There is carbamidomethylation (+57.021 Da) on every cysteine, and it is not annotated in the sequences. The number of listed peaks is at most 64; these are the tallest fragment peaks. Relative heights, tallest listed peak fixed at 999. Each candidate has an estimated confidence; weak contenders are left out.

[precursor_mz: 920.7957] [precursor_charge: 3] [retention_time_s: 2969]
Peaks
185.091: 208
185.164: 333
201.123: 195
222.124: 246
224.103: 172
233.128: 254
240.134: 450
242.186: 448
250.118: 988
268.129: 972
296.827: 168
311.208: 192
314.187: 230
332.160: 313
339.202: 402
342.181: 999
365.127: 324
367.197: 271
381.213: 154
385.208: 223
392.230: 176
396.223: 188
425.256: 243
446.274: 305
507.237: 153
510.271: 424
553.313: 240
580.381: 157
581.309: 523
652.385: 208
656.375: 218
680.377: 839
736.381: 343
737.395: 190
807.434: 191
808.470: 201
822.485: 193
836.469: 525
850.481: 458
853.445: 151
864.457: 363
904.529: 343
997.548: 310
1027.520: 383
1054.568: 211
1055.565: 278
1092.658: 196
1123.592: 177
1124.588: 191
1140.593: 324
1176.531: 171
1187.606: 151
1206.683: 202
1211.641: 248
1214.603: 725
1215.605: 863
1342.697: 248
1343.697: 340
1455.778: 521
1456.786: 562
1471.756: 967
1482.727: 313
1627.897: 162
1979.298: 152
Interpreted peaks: y4 (446.274), y7 (807.434), y8 (864.457), y9 (1027.520), y10 (1140.593), y11 (1211.641), y13 (1471.756), y13^2 (736.381), b10 (1176.531), a2 (185.164)
Sequence: LVQEFCNEVGIPYALYGFVDGNKK (probable)
Chemical formula: C127H190N30O37S
Calculated monoisotopic mass: 2759.3629 Da
Share of listed intensity explained: 17%
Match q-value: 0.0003
Source protein: Delta 8-(E)-sphingolipid desaturase (CTHT_0048580, G0SB19)
Neutral mass: 2759.365 Da

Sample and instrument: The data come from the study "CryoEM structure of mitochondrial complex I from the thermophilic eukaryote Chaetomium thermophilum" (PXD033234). Taxon: Thermochaetoides thermophila. Sample conditions: material: purified mitochondrial complex I. Peptides were generated by digestion with trypsin. Acquisition: HCD on Orbitrap Fusion Lumos.